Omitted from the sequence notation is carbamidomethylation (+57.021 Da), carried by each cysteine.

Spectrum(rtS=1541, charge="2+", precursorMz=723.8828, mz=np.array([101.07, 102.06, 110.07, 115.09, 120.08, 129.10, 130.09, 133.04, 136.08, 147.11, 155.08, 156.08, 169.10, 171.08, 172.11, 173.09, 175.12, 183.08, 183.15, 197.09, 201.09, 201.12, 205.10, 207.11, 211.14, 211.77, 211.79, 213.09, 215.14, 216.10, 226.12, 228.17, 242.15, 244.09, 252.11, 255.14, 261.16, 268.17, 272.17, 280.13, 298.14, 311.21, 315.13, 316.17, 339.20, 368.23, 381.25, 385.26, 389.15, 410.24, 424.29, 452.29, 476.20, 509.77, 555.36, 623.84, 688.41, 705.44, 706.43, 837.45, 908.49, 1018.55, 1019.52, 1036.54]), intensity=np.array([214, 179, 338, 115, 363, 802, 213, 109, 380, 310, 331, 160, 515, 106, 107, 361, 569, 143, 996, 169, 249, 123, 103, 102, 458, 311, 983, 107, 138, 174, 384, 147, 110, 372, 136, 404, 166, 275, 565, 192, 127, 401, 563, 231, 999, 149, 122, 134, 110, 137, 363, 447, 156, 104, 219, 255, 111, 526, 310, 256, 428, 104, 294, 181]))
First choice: EAPIQAGKLDYNK
Confidence: firm, 99%
Mods: none
Chemical formula: C64H103N17O21
Calculated monoisotopic mass: 1445.7514 Da
Mass error: -0.3 ppm
Explained intensity: 32%
Cleavages seen: 7 of 12
Species: Macrostomum lignano
Explained peaks:
  101.07 imm Q
  102.06 a1
  129.10 y1-H2O
  130.09 y1-NH3
  136.08 imm Y
  147.11 y1
  173.09 a2
  183.08 b2-H2O
  201.09 b2
  261.16 y2
  280.13 b3-H2O
  298.14 b3
  339.20 int. PIQ
  410.24 int. APIQ
  509.77 y9-H2O^2
  623.84 y11^2
  837.45 y7
  908.49 y8
  1019.52 y9-NH3
  1036.54 y9

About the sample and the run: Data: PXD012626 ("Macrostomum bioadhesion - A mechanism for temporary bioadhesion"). Species sampled: Macrostomum lignano. Sample details: strain: DV1. For digestion, trypsin was used. Fragmentation was carried out by HCD, with Q Exactive as the instrument.